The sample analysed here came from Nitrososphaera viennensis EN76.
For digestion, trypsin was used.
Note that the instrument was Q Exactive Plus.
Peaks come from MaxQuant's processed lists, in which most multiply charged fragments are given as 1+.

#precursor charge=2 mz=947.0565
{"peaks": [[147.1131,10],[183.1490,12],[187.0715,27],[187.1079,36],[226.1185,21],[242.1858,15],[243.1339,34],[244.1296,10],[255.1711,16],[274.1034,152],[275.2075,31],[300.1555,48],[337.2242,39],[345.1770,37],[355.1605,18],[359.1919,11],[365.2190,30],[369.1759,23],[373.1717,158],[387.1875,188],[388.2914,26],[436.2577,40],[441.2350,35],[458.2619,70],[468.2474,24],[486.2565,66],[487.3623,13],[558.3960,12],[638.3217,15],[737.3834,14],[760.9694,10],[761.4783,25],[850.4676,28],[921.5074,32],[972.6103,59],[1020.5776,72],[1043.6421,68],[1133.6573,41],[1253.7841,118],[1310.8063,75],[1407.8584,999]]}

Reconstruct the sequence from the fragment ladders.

Precursor record: m/z 947.0565 | charge 2+ | neutral mass 1892.098 Da.

Reading the y ions from the C-terminus, with water plus a proton (19.018) as the start:
y1 147.1131: +128.0953 = K
y2 275.2075: +128.0944 = K
y3 388.2914: +113.0839 = L/I
y4 487.3623: +99.0709 = V
y5 558.3960: +71.0337 = A
y? 972.6103: +414.2143 = residues left unassigned
y? 1043.6421: +71.0318 = A
y? 1253.7841: +210.1420 = a gap that may be L/I + P (this step gives no order)
y? 1310.8063: +57.0222 = G
y? 1407.8584: +97.0521 = P
Difference between MH+ and the last y ion: 485.25 = residues left unassigned

Start at 1.007 (a proton) and follow the b series from the N-terminus:
b2 187.1079: +186.1006 = a gap that may be S + V (this step gives no order)
b3 244.1296: +57.0217 = G
b4 373.1717: +129.0421 = E
b5 486.2565: +113.0848 = L/I
b? 737.3834: +251.1269 = residues left unassigned
b? 850.4676: +113.0842 = L/I
b? 921.5074: +71.0398 = A

Between the cleavages of b 737.3834 and y 1253.7841, by the precursor mass: 97.05 = P

Putting the steps together: [186.1006 Da]GELPGPLA[414.2143 Da]AVLKK. This is not a full sequence. Read L as L or I.

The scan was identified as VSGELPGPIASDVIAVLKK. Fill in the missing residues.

186.1006 Da is VS, whose residues add up to 186.100.
414.2143 Da is SDVI, whose residues add up to 414.211.
The peptide's calculated mass is 1892.098 Da.

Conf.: 99%
Peaks accounted for:
147.1131	y1
187.0715	int GE
187.1079	b2
226.1185	b3-18
242.1858	int LK
243.1339	int EL
244.1296	b3
274.1034	int SGE
275.2075	y2
300.1555	int GEL
345.1770	a4
355.1605	b4-18
365.2190	int LPGP
373.1717	b4
387.1875	int SGEL
388.2914	y3
436.2577	int PGPIA
458.2619	a5
468.2474	b5-18
486.2565	b5
487.3623	y4
558.3960	y5
737.3834	b8
760.9694	y15^2+
850.4676	b9
921.5074	b10
972.6103	y9
1043.6421	y10
1253.7841	y12
1310.8063	y13
1407.8584	y14